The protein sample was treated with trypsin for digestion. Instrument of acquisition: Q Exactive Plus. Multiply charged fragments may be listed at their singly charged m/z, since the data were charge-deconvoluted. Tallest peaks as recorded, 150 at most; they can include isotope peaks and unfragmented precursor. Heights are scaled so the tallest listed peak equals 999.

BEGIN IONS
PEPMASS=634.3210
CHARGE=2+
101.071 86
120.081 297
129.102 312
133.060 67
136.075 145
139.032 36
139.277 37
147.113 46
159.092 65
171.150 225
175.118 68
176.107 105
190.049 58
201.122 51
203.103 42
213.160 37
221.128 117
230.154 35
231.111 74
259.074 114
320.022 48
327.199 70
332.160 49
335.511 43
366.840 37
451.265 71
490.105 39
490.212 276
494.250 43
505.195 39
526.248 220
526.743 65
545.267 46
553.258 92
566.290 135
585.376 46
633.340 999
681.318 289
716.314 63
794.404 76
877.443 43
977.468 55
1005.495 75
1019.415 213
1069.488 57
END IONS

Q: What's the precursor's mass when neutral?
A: 1266.627 Da; that is (m/z − 1.00728) times 2.

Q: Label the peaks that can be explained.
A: y1 +R (175.12); y3 +YL (451.27); y4 +D (566.29); y5 +N(+0.98) (681.32); y6 +L (794.40); y8 +QM(+15.99) (1069.49); b3 +VVQ (327.20); y5-H2O^2 (332.16); y7-CH4SO (877.44); y8-CH4SO (1005.50); y8-H2O^2 (526.25); y8-NH3^2 (526.74); a2 (171.15); immonium Q (101.07); immonium Y (136.08)

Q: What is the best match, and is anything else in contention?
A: VVQM(+15.99)LN(+0.98)DYLR
Est. probability: 99%